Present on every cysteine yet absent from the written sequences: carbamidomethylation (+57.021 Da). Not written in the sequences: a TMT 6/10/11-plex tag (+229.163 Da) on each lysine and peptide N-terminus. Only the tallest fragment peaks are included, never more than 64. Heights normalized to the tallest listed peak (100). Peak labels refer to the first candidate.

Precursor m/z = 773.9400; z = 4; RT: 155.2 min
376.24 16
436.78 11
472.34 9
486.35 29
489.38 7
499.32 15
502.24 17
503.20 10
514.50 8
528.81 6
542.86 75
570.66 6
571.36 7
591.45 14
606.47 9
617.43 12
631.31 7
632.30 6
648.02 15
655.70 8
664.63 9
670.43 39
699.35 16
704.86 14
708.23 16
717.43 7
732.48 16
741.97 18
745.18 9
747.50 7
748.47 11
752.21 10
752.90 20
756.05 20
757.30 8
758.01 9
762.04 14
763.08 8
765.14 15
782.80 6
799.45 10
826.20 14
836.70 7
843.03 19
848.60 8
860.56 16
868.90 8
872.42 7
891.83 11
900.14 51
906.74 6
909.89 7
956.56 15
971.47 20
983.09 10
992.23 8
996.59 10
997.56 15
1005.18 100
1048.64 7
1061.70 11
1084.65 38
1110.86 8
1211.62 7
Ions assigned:
376.24: y(1)
489.38: y(2)
617.43: y(3)
732.48: y(4)
860.56: y(5)
997.56: y(6)
499.32: y(6)++
1211.62: y(8)
606.47: y(8)++
756.05: y(11)++
799.45: y(12)++
843.03: y(13)++
900.14: y(14)++
956.56: y(15)++
1005.18: y(16)++
670.43: y(16)+++
1061.70: y(17)++
872.42: b(5)
436.78: b(5)++
971.47: b(6)
486.35: b(6)++
1084.65: b(7)
542.86: b(7)++
591.45: b(8)++
648.02: b(9)++
704.86: b(10)++
748.47: b(11)++
848.60: b(13)++
992.23: b(16)++
1048.64: b(17)++
472.34: y(2)-NH3
983.09: b(16)-H2O++
Best match: RDEELVLPINSSLSVTLHQDQLK - 99%
Mods: only the fixed ones | Calculated monoisotopic mass: 3091.7283 Da | Precursor error: +0.8 ppm | Share of listed intensity explained: 67% | Organism: Homo sapiens | Precursor neutral mass: 3091.731 Da | Stretches of unproven order: R1-L5, S14-V15

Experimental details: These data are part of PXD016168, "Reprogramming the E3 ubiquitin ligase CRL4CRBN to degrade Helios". The sample was taken from Homo sapiens. Conditions of this sample: run type: fraction series; strain: Jurkat; material: cells; health: T-cell acute lymphoblastic leukemia cell line; time: 4 hours; tmt channels: vehicle (DMSO) x3, ALV1 1 µM, ALV2 1 µM; fraction: 2. Cleavage enzyme: trypsin. How were the spectra acquired? On Orbitrap Fusion Lumos, using CID. Fragments were measured at unit resolution, so match them within 0.5 m/z.